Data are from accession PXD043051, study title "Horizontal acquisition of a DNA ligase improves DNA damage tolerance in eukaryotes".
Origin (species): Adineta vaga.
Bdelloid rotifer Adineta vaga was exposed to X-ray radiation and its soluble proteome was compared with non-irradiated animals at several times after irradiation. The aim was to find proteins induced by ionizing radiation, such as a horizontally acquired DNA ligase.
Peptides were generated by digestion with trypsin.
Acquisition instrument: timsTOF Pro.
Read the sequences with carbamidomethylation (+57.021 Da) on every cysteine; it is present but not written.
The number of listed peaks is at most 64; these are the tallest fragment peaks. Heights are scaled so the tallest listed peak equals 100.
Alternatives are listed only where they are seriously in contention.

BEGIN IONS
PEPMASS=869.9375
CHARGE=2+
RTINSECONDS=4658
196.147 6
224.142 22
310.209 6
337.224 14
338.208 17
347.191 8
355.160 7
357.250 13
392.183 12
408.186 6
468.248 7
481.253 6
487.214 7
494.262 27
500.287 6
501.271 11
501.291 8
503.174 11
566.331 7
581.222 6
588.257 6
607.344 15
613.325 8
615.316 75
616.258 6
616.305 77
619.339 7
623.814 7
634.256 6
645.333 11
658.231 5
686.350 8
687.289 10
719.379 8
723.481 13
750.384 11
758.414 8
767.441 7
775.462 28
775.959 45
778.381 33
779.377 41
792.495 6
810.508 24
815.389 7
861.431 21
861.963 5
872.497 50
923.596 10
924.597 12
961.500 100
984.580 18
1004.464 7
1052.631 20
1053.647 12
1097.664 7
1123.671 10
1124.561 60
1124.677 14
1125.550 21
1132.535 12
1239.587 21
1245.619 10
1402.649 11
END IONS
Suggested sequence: no confident match
Precursor neutral mass: 1737.860 Da